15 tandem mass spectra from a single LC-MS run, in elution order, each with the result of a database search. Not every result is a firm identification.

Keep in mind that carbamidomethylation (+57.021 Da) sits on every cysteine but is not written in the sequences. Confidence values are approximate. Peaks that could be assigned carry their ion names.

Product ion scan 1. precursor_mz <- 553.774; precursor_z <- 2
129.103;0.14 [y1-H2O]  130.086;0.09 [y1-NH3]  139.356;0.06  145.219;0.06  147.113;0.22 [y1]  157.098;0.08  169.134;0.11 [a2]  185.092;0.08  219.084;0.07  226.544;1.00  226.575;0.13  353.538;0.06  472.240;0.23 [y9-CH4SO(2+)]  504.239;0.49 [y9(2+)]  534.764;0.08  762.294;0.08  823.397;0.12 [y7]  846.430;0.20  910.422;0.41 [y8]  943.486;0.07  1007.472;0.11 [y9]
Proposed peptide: VPSTEM(ox)EAVK
How sure: probable

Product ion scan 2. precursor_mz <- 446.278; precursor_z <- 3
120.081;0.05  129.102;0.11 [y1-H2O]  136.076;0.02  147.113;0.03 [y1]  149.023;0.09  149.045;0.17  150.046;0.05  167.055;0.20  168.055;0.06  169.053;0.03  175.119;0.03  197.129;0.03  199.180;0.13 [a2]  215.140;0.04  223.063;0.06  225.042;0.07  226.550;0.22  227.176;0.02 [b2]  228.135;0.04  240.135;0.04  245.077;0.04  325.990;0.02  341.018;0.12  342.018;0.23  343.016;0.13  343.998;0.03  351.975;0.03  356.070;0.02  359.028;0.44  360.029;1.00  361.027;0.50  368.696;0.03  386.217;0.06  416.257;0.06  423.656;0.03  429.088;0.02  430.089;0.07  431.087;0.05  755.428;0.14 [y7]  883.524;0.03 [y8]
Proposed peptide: LIVQKPLEPATK
How sure: probable

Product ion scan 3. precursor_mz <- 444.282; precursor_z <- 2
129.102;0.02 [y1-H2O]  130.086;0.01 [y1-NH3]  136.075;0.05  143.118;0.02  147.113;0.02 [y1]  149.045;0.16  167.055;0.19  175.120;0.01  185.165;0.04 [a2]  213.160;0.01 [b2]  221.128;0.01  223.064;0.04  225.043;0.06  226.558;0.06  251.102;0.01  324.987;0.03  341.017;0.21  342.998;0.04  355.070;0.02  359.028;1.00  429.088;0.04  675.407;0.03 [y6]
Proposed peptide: IVSTLNLK
How sure: probable

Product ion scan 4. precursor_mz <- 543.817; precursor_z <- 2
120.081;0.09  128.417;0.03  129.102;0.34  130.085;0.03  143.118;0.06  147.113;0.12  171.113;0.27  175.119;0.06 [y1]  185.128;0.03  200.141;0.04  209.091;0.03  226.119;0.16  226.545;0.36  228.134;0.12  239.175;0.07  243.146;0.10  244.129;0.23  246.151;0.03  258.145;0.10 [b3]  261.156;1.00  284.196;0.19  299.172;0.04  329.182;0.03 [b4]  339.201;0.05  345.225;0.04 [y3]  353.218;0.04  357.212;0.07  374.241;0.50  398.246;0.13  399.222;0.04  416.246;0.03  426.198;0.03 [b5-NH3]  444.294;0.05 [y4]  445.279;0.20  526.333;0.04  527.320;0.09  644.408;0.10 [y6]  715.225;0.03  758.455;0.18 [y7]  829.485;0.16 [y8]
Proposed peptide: SGLANVTVVAR
How sure: secure

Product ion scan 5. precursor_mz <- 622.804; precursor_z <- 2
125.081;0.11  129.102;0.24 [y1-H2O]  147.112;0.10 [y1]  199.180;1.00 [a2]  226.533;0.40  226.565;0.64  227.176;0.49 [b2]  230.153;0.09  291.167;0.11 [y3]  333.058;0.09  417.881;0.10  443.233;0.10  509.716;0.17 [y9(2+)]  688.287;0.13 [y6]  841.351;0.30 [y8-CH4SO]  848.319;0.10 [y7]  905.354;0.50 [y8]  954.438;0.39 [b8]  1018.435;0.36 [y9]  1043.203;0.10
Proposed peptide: LILGCM(ox)SYGSK
How sure: favoured
Runners-up: IILGCM(ox)SYGSK - outside chance
These differ only by I and L, which have the same mass.

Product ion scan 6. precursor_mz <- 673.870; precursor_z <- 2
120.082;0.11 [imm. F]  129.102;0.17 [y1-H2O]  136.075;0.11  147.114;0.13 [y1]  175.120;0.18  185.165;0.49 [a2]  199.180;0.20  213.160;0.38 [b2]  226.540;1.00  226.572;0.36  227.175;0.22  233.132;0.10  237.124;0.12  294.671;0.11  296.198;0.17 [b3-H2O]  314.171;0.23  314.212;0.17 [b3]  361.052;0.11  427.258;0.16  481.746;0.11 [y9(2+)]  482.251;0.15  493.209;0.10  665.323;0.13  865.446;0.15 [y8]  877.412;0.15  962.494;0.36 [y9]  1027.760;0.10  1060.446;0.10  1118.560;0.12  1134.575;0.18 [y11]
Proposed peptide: LVTAPAFDTANVK
How sure: probable

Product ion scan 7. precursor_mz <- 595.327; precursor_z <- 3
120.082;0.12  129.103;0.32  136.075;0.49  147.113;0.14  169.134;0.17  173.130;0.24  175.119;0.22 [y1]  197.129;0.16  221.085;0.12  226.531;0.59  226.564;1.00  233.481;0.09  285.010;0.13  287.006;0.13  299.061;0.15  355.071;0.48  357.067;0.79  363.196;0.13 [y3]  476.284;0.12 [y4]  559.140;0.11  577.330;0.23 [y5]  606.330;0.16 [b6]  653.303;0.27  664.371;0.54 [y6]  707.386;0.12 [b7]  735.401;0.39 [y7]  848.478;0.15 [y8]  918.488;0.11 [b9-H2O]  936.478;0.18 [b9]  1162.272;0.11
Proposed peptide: AAVNHLTTQLASTLTSR
How sure: secure

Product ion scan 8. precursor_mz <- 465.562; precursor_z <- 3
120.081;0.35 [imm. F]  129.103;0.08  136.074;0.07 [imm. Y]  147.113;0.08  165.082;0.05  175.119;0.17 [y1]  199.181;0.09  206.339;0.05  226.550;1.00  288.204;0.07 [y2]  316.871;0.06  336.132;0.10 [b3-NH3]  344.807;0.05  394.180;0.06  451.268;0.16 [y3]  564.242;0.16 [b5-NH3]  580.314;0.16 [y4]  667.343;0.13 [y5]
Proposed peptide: QSHLDFSEYLR
How sure: secure

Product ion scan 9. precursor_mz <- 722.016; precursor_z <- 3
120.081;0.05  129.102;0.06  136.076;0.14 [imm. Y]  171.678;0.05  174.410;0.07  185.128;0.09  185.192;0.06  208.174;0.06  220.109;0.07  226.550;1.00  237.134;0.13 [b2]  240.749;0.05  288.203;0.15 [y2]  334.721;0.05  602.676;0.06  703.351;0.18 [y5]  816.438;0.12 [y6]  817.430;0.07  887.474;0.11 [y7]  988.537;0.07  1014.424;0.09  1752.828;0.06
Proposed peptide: VHTDKESTDYTALWNDLR
How sure: probable

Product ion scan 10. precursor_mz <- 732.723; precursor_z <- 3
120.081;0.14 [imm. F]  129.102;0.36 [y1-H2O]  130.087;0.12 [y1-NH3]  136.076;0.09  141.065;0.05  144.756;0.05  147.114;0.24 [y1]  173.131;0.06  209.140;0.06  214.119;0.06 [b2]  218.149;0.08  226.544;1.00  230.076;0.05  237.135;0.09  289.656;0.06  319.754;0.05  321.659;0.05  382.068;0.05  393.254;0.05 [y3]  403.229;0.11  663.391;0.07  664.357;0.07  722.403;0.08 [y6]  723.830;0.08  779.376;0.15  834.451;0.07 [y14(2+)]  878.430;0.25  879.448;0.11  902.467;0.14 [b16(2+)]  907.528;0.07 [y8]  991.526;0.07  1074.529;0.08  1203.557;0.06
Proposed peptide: VNDTVKFDLEQGKITDFVK
How sure: probable

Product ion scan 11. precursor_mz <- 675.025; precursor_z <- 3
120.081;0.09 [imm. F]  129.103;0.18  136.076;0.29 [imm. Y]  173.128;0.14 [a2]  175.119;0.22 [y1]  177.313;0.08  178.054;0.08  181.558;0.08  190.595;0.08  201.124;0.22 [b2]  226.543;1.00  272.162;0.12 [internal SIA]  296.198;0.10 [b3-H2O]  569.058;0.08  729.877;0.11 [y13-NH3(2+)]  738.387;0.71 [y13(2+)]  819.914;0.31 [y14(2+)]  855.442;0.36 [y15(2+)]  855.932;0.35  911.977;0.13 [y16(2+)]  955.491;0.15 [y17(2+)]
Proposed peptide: LSIAYPASTGRNFDEILR
How sure: probable

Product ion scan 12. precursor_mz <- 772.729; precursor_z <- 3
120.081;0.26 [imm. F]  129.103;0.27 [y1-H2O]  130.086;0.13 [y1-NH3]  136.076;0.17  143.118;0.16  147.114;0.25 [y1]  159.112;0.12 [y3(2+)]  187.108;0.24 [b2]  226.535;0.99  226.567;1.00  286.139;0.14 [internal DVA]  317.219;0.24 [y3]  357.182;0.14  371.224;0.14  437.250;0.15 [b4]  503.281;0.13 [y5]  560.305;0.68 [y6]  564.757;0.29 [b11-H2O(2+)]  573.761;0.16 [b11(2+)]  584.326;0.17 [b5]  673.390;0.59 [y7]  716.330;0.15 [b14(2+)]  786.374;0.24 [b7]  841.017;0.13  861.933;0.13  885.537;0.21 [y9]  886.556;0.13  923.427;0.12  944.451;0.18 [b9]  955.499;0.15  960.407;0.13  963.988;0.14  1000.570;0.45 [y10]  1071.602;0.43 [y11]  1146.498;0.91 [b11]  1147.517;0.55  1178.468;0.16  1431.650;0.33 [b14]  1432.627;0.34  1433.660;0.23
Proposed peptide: SVLHFSDGTSDVADIVIGADGIK
How sure: secure

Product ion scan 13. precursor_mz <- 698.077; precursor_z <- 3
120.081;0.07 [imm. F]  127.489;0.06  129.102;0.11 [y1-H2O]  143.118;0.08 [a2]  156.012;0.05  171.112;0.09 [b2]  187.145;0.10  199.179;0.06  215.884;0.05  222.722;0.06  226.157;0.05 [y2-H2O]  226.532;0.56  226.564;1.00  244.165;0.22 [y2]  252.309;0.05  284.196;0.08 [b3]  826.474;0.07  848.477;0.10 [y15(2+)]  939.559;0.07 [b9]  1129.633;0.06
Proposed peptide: GLLLASIRDPNPVIFLEPK
How sure: probable

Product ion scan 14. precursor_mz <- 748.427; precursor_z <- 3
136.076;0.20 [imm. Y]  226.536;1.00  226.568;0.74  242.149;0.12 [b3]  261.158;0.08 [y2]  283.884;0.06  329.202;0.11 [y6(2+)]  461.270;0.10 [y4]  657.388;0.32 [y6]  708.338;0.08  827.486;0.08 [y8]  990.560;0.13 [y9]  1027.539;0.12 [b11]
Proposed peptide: AGLVADGTVKDILYGLPVSLNK
How sure: probable

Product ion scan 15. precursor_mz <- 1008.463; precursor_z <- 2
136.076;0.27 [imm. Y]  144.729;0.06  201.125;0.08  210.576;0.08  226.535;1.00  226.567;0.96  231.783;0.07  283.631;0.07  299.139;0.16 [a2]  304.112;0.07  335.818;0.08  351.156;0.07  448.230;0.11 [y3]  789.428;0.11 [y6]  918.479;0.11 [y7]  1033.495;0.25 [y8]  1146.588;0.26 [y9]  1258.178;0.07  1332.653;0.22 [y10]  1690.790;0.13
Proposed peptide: YYGGNEWIDELEVLCR
How sure: probable

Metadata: This sample is of Fomitopsis pinicola origin. The proteins were cleaved with trypsin. Measurements were performed with Orbitrap Exploris 480 as the instrument.